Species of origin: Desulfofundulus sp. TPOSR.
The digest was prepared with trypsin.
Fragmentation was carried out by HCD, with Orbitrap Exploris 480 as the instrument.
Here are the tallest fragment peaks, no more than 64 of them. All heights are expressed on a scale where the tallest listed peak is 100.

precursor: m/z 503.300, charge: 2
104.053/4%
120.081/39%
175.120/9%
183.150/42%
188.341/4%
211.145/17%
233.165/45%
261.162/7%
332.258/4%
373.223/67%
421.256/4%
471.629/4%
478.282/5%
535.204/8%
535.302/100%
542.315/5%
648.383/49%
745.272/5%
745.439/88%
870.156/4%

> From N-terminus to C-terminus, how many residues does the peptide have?
The peptide is 9 residues long.

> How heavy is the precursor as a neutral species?
1004.585 Da = 2 × (m/z − 1.00728).

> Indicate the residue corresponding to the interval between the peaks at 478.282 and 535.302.
For a gap of 57.020, the match is glycine (G), with residue mass 57.021.

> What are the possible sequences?
LFPLGGFVR
Confidence in the match: 99%

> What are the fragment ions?
F immonium = 120.08, y1 = 175.12, int. PL-CO = 183.15, int. PL = 211.15, a2 = 233.17, b2 = 261.16, y7(2+) = 373.22, y3 = 421.26, y4 = 478.28, y5 = 535.30, y6 = 648.38, y7 = 745.44

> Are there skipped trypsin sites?
Zero missed sites.